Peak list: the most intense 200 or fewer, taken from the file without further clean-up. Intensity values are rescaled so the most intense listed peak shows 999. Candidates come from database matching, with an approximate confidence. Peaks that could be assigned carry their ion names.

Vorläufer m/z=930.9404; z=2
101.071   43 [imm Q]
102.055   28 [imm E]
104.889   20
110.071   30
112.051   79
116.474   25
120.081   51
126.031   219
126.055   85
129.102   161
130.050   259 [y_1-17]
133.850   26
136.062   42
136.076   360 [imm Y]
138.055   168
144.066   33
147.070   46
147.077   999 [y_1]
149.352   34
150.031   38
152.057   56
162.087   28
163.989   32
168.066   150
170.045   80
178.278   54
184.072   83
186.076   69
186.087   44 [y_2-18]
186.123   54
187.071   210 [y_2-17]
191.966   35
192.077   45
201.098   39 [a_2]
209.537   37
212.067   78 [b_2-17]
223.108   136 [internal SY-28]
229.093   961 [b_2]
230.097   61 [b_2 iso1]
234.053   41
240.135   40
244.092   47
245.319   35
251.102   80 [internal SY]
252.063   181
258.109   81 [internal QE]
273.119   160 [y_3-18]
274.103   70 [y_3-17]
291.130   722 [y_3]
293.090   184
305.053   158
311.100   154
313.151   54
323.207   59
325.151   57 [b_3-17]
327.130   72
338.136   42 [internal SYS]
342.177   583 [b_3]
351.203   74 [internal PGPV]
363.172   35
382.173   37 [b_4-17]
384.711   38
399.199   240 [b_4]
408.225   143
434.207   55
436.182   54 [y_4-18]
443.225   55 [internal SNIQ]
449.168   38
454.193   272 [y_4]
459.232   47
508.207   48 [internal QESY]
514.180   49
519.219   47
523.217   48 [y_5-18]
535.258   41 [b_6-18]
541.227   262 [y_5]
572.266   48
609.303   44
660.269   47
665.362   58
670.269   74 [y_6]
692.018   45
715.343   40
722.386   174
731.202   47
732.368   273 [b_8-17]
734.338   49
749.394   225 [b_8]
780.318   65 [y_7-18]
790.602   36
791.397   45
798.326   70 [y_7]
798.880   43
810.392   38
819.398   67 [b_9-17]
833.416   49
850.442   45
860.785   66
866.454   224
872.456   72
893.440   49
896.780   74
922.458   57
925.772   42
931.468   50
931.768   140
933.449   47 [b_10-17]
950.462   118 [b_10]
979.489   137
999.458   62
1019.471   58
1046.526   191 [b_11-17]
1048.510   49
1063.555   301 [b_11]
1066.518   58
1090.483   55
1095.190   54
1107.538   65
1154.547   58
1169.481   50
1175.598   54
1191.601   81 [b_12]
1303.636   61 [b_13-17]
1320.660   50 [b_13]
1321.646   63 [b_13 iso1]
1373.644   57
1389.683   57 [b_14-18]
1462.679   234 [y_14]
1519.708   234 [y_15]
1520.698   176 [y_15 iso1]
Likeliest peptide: NNIGPGPVSNIQESYSGQ (almost certain, 99%)
Modifications: none | Calculated monoisotopic mass: 1859.8650 Da | Precursor mass error: +0.7 ppm | Intensity explained: 60% | Backbone bonds with an ion: 11 of 17 | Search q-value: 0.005 | Protein's organism: Exaiptasia diaphana

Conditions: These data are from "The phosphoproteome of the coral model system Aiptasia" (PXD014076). The biological source of the sample is Exaiptasia diaphana. Urea lysis, FASP trypsin/Lys-C digestion, high pH reversed-phase fractionation, TiO2 phosphopeptide enrichment, nanoLC on C18 with Q Exactive HF (DDA) or Orbitrap Fusion Lumos (DIA). Sample conditions: material: whole anemones; extract: TiO2 phosphopeptide enrichment after high pH fractionation. For digestion, trypsin was used. Fragment peaks have been charge-reduced to 1+ wherever their charge could be determined.